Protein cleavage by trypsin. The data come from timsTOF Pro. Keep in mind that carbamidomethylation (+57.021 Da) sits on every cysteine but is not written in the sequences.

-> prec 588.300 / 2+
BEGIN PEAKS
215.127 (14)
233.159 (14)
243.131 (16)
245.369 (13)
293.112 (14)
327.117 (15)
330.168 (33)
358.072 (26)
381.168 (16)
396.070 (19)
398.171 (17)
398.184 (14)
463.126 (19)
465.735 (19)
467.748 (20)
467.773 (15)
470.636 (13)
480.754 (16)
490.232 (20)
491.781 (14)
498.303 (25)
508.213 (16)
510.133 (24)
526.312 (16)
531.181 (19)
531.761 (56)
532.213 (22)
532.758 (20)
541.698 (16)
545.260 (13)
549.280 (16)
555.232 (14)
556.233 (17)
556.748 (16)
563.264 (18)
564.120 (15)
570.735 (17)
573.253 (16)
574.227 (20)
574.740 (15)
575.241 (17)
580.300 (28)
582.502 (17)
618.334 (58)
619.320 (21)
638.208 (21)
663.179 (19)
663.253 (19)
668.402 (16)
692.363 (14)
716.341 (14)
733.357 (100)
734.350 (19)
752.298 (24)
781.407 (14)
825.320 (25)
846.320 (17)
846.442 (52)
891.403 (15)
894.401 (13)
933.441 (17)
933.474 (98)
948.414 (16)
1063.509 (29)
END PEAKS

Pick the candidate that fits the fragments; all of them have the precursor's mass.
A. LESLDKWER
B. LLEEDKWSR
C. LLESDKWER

Choice A (LESLDKWER). Ion types: b and y; matched: 8 for A, 1 for B and 4 for C.

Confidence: firm, 99%
Ions assigned: 733.357 (y5), 933.474 (y7), 618.334 (y4), 531.761 (y8++), 846.442 (y6), 330.168 (b3), 490.232 (y3), 243.131 (b2), 716.341 (y5-NH3)